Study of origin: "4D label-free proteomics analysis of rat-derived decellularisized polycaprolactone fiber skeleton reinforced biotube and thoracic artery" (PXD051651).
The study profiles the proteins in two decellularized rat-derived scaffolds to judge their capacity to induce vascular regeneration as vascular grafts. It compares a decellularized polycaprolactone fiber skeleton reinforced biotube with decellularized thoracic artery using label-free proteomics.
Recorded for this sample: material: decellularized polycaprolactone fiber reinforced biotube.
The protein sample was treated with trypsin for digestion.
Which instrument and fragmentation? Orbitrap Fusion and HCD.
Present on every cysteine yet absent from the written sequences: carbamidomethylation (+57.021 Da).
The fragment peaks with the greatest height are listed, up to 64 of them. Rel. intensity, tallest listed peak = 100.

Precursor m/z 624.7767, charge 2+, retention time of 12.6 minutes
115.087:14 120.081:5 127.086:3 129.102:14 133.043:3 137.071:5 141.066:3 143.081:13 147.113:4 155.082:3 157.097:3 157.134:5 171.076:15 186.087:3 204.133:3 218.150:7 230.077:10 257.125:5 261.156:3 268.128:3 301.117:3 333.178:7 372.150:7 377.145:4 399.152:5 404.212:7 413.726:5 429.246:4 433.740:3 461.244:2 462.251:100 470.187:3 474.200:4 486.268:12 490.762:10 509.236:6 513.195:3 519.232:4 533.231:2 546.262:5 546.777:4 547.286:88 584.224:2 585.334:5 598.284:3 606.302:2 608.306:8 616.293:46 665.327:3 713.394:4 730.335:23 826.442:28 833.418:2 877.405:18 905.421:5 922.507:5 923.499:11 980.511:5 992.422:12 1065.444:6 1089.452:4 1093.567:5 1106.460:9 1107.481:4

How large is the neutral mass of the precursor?
1247.539 Da, where the mass equals 2 times (m/z − 1.00728).

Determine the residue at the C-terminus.
K, that is, lysine.

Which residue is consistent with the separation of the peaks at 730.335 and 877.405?
The distance between the peaks is 147.070, which fits the residue mass of phenylalanine (F), 147.068.

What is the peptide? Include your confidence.
1. AANDFNPDADAK	almost certain, 99%

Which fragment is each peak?
147.113,y1
218.150,y2
333.178,y3
404.212,y4
519.232,y5
616.293,y6
730.335,y7
877.405,y8
992.422,y9
1106.460,y10
143.081,b2
257.125,b3
372.150,b4
129.102,y1-H2O
598.284,y6-H2O
1089.452,y10-NH3
115.087,a2
377.145,NDF internal
399.152,PDAD internal
470.187,PDADA internal
474.200,DFNP internal
120.081,imm F